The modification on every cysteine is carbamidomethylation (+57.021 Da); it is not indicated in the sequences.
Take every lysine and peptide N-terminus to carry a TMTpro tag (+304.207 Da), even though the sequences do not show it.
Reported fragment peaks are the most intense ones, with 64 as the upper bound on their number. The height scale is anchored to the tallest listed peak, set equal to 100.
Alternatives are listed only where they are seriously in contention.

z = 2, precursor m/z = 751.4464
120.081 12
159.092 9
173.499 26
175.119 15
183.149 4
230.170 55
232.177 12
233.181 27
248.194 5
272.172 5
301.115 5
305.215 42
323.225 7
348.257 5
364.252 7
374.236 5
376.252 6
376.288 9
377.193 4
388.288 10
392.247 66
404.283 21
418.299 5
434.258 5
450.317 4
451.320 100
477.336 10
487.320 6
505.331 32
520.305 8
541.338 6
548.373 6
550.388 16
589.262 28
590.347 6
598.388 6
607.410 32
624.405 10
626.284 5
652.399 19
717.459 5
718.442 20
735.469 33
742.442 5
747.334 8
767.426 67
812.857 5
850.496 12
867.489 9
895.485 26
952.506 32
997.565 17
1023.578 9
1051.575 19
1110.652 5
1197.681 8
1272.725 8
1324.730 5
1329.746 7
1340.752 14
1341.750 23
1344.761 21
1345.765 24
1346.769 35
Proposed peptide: SLFDQGVK [secure, 99%]
PTMs: only the fixed ones; Precursor mass error: -1.0 ppm; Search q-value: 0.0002; Protein: GA binding protein transcription factor subunit alpha (Gabpa, D4ACQ9); Protein positions: 80-87; Precursor neutral mass: 1500.878 Da
Interpreted peaks: y1 at 451.320; y2 at 550.388; y3 at 607.410; y4 at 735.469; y5 at 850.496; y6 at 997.565; y7 at 1110.652; b1 at 392.247; b2 at 505.331; b3 at 652.399; b4 at 767.426; b5 at 895.485; b6 at 952.506; b7 at 1051.575; y4-H2O at 717.459; y4-NH3 at 718.442; b2-H2O at 487.320; a1 at 364.252; a2 at 477.336; a3 at 624.405; a5 at 867.489; a7 at 1023.578; parent-H2O^2 at 742.442; DQG internal at 301.115; F immonium at 120.081; intact tag at 305.215

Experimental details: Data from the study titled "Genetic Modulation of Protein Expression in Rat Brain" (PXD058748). The biological source of the sample is Rattus norvegicus. Experimental condition: material: whole brain. The peptides come from proteins digested with trypsin. Acquired on Orbitrap Fusion with HCD.